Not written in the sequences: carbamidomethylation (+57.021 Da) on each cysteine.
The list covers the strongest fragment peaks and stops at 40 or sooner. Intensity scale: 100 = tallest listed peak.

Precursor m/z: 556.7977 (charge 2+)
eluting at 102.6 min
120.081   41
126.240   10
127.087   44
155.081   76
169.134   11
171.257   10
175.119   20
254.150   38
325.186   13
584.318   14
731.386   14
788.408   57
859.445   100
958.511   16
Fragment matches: y1 = 175.12, y4 = 584.32, y5 = 731.39, y6 = 788.41, y7 = 859.45, y8 = 958.51, b2 = 155.08, b3 = 254.15, b4 = 325.19, a2 = 127.09, imm F = 120.08
Best candidate: GPVAGFVYFR, 99%
Mods: none | Elemental formula: C55H77N13O12 | Theoretical neutral mass: 1111.5815 Da | Explained intensity: 93% | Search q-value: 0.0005

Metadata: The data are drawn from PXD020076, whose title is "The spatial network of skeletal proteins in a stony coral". The sample was sourced from Stylophora pistillata. Sample details: material: skeleton (cleaned skeletal powder); treatment: BS3 cross-linking; extract: EDTA-soluble skeletal organic matrix. Digestion enzyme: trypsin. Acquisition instrument: Q Exactive HF.